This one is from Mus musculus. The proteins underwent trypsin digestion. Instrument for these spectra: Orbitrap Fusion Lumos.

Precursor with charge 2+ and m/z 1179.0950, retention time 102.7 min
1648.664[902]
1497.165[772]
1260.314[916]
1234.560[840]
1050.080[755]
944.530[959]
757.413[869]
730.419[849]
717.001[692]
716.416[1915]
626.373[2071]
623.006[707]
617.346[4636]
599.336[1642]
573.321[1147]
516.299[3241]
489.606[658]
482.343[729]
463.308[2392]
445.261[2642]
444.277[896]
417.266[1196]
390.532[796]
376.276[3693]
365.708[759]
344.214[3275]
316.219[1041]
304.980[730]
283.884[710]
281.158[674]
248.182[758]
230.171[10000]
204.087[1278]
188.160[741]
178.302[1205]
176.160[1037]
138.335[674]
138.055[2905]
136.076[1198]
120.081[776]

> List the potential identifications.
{"[+229.1629]-NTATVLDSDGSYFMYSK[+229.1629]": "near certain, 99%"}

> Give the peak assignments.
230.17 = intact tag; 617.35 = b4; 376.28 = y1; 344.21 = b1; 516.30 = b3; 445.26 = b2; 463.31 = y2; 626.37 = y3; 716.42 = b5; 599.34 = b4-H2O; 136.08 = immonium Y; 417.27 = a2; 316.22 = a1; 944.53 = b7; 757.41 = y4; 120.08 = immonium F

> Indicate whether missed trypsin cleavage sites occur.
No site was missed.

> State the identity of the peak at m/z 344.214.
The peak at m/z 344.214 comes from b1, that is, the first residue (N), charge 1+.